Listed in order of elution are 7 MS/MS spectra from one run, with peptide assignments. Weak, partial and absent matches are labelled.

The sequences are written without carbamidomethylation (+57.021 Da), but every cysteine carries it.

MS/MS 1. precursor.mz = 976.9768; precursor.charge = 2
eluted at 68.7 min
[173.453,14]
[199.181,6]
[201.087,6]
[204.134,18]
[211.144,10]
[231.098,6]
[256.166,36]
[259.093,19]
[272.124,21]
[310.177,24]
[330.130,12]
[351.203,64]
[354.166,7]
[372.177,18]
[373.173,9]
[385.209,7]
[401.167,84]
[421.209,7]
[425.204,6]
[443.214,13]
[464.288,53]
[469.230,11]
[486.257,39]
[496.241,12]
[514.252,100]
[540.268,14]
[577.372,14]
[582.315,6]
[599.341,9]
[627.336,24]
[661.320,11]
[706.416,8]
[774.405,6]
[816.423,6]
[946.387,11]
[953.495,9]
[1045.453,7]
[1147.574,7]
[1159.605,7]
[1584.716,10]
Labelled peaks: b3 at 256.166, y2 at 310.177, y3-H2O at 421.209, y4 at 540.268, y8 at 953.495, y10 at 1147.574, y14 at 1584.716
Candidate peptides:
  AAIIGGCYGHSNLVTEYK 90%
Molecular formula: C86H133N23O27S; Organism: Fusobacterium nucleatum

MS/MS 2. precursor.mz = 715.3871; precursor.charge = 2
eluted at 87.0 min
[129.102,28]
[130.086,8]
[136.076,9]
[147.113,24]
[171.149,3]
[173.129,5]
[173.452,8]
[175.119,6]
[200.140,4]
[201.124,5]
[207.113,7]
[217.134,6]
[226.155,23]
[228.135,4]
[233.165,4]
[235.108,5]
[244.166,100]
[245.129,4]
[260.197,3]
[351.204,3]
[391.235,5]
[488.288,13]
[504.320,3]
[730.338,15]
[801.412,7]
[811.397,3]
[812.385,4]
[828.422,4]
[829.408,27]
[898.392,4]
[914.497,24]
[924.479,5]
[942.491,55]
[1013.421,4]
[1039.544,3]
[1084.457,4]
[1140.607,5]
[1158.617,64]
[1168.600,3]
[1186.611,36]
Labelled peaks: y1-H2O at 129.102, y1-NH3 at 130.086, y1 at 147.113, int. SI-CO at 173.129, int. SI at 201.124, int. PF-CO at 217.134, y2-H2O at 226.155, y2 at 244.166, int. PF at 245.129, y3 at 391.235, y4 at 488.288, b6 at 730.338, a7 at 801.412, b7-H2O at 811.397, b7-NH3 at 812.385, b7 at 829.408, a8 at 914.497, b8-H2O at 924.479, b8 at 942.491, b9 at 1039.544, a10 at 1158.617, b10-H2O at 1168.600, b10 at 1186.611
Candidate peptides:
  EESIRDVIPFPK 99%
Molecular formula: C65H104N16O20; Organism: Fusobacterium nucleatum

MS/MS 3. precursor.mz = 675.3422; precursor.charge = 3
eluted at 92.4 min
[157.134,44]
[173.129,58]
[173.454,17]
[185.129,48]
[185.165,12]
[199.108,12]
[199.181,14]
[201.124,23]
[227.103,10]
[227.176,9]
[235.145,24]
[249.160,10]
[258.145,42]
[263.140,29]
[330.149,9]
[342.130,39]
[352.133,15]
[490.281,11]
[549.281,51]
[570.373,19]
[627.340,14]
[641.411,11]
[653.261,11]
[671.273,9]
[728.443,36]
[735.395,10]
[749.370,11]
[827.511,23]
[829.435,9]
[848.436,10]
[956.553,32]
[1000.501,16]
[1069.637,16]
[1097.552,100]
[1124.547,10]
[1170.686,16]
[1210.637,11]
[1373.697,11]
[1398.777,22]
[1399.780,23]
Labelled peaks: a2 at 173.129, b2 at 201.124, b3 at 258.145, int. GMY at 352.133, y4 at 490.281, y10^2 at 549.281, y5 at 627.340, y7 at 829.435, y9 at 1000.501, y10 at 1097.552, y11 at 1210.637, y12 at 1373.697
Candidate peptides:
  SIGMYVYLPGNTTHAIMR 99%
Molecular formula: C90H142N24O25S2; Organism: Fusobacterium nucleatum
Looks chimeric with: ALVPEDPMTIEVSAGIRPK, 3+, precursor 675.04. Ions: b2 at 185.129, y5 at 570.373, y6 at 641.411, y7 at 728.443, y8 at 827.511, y9 at 956.553, y10 at 1069.637, y11 at 1170.686, y13 at 1398.777

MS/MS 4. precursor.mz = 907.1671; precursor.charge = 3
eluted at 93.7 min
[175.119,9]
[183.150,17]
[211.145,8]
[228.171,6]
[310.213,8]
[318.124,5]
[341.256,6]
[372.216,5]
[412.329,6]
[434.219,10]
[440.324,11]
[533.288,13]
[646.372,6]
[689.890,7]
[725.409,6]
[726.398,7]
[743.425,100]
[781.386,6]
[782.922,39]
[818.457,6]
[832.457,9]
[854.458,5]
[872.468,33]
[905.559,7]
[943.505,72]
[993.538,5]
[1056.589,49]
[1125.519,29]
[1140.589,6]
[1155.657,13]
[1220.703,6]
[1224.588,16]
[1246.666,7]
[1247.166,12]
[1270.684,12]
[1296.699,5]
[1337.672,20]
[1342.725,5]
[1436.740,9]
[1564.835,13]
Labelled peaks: y1 at 175.119, b2-NH3 at 211.145, b2 at 228.171, int. IVP at 310.213, y2-NH3 at 318.124, b3 at 341.256, y6^2 at 372.216, a4 at 412.329, y3 at 434.219, b4 at 440.324, y4 at 533.288, y5 at 646.372, b13^2 at 689.890, b14^2 at 725.409, y6-NH3 at 726.398, y6 at 743.425, b15^2 at 782.922, b16^2 at 832.457, y7-H2O at 854.458, y7 at 872.468, b8 at 905.559, y8 at 943.505, y9 at 1056.589, y21^2 at 1140.589, y10 at 1155.657, b11 at 1220.703, y23^2 at 1246.666, y23^2 13C at 1247.166, y11 at 1270.684, b15 at 1564.835
Candidate peptides:
  KVIVPRPDISDSAADVLAEPIVVCR 99%
Molecular formula: C119H203N33O37S; Organism: Fusobacterium nucleatum

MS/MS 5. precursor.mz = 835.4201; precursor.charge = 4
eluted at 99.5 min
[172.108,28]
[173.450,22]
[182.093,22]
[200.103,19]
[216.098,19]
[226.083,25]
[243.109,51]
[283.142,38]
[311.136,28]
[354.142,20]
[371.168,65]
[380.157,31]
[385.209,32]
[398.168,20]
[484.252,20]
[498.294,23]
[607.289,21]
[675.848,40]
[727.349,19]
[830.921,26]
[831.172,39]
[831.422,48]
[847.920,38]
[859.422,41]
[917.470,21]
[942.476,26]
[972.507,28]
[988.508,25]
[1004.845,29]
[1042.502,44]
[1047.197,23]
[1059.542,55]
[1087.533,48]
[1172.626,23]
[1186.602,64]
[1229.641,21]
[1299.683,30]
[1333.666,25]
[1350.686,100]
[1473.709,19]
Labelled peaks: a2 at 172.108, b2-H2O at 182.093, b2 at 200.103, int. GAS at 216.098, b4-NH3 at 311.136, b5-NH3 at 398.168, y6 at 607.289, y12^2 at 675.848, b15-H2O^2 at 727.349, precursor-H2O^4 at 830.921, precursor-NH3^4 at 831.172, precursor-NH3^4 13C at 831.422, b17-H2O^2 at 847.920, y25^3 at 942.476, y29^3 at 1047.197, y12-NH3 at 1333.666, y12 at 1350.686
Candidate peptides:
  QAGASVGCSRPVAETLQYLPLDRYVGMSGQK 60%
  something else 40%

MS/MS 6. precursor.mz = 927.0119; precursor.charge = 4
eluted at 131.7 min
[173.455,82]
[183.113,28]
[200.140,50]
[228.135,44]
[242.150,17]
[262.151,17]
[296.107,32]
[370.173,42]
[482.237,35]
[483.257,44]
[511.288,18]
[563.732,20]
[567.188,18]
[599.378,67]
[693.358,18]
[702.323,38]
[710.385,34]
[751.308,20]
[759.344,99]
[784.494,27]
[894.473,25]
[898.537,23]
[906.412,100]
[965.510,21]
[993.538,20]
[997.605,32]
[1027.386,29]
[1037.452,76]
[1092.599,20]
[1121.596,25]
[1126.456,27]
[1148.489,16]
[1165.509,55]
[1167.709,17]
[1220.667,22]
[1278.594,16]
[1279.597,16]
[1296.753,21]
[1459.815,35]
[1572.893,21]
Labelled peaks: a2 at 200.140, b2 at 228.135, int. PSGQ at 370.173, int. PSGQL at 483.257, int. PSAVGV at 511.288, y5 at 599.378, b7-NH3 at 693.358, b7 at 710.385, y7 at 784.494, b9 at 894.473, y8 at 898.537, b10 at 965.510, y9 at 997.605, b12 at 1121.596, y11 at 1167.709, b13 at 1220.667, y12 at 1296.753, y13 at 1459.815, y14 at 1572.893
Candidate peptides:
  QVPSGQLPSAVGVVVQNTGTAAAIYEAVVNGKPLIEK 90%
Molecular formula: C165H274N44O52; Organism: Fusobacterium nucleatum

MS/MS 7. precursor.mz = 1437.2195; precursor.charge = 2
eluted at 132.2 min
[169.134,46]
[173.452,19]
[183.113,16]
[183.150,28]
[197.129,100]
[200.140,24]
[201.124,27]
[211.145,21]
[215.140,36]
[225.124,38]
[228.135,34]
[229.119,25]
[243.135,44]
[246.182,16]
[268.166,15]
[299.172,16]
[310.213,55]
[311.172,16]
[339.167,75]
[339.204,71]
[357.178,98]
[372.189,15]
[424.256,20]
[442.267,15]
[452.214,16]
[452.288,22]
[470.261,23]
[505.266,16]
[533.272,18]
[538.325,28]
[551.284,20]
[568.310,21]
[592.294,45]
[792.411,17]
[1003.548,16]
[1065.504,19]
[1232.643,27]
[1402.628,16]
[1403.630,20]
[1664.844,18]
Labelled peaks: a2 at 215.140, b2-H2O at 225.124, b2 at 243.135, y2 at 246.182, int. IPV at 310.213, b3-H2O at 339.167, b3 at 357.178, int. NIPV at 424.256, a4 at 442.267, b4 at 470.261, y5 at 505.266, int. PVIID at 538.325, y6 at 592.294, y8 at 792.411, y11 at 1065.504, y14 at 1402.628, y14 13C at 1403.630
Candidate peptides:
  ELNIPVIIDFMSVSSYGSETVSSGDVK 65%
  EINIPVIIDFMSVSSYGSETVSSGDVK 25%
I/L variants: identical fragment masses.

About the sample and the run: In terms of species, the sample is from Fusobacterium nucleatum subsp. nucleatum ATCC 23726. Recorded for this sample: strain: ATCC 23726; material: cells; genome: NZ_CP028109.1. The proteins had been digested by trypsin. The mass spectrometer used was Orbitrap Fusion, with HCD as the fragmentation method.